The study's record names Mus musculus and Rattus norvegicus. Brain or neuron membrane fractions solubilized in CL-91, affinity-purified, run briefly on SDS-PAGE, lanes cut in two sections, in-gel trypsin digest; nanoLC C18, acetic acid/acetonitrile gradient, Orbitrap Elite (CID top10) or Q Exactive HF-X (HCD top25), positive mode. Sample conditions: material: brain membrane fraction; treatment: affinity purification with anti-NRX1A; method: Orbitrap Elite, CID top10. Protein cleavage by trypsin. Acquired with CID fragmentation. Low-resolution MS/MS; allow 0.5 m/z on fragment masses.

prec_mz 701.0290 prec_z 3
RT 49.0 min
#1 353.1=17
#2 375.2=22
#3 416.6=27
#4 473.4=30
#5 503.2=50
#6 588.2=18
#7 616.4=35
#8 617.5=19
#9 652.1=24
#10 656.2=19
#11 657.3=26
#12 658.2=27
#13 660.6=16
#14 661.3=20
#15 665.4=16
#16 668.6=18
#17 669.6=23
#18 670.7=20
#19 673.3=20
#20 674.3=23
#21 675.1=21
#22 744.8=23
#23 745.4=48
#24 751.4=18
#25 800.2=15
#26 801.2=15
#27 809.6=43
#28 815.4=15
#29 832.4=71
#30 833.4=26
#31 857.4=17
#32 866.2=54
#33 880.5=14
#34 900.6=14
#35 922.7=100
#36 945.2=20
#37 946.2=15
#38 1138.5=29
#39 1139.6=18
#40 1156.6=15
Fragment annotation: y3 375.2 | y8^2 473.4 | y4 503.2 | y5 616.4 | y12^2 744.8 | y6 745.4 | b6-H2O 751.4 | y13^2 809.6 | y7-NH3 815.4 | y7 832.4 | y7 isotope 833.4 | y14^2 866.2 | b7-H2O 880.5 | y15^2 922.7 | b9-H2O 1138.5 | b9-H2O isotope 1139.6 | b9 1156.6
Sequence: EQLLEREEEISELKAER
Estimated probability: 99%
Mods: none
Precursor error: -2.2 ppm
Intensity explained: 58%
Cleavages seen: 10 of 16
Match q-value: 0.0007
Order not shown by the fragments: E1-Q2, R6-E9, A15-R17